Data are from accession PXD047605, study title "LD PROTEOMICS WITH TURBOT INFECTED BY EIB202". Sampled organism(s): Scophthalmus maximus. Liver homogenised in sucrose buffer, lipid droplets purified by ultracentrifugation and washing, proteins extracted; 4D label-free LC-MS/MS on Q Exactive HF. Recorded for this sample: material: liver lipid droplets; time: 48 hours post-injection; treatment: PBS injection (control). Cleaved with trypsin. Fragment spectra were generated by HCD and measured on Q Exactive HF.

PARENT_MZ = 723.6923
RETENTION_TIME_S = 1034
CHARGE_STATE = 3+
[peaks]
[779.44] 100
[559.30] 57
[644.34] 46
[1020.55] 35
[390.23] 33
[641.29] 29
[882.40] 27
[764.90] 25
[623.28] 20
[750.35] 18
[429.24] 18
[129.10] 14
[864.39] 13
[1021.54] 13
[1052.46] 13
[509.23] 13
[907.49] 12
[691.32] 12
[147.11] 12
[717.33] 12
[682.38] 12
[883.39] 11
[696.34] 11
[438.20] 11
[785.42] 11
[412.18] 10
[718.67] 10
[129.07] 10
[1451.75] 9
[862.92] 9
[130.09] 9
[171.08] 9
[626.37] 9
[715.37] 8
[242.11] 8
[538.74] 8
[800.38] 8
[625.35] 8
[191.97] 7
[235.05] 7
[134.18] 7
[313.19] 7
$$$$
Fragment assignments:
147.11: y1
429.24: y5
313.19: y7^2+
682.38: y8
779.44: y9
390.23: y9^2+
907.49: y11
1020.55: y12
559.30: y13^2+
644.34: y15^2+
764.90: y18^2+
641.29: b8
882.40: b11
1052.46: b13
129.10: y1-H2O
130.09: y1-NH3
623.28: b8-H2O
864.39: b11-H2O
129.07: AG internal
171.08: P(+15.99)G internal
242.11: GAP(+15.99) internal
412.18: P(+15.99)GAP(+15.99)G internal
438.20: P(+15.99)GPP(+15.99)G internal
Proposed sequence: GETGPAGAP(+15.99)GAP(+15.99)GPP(+15.99)GAPGPVGPAGK (low, 40%)
Neutral mass: 2168.055 Da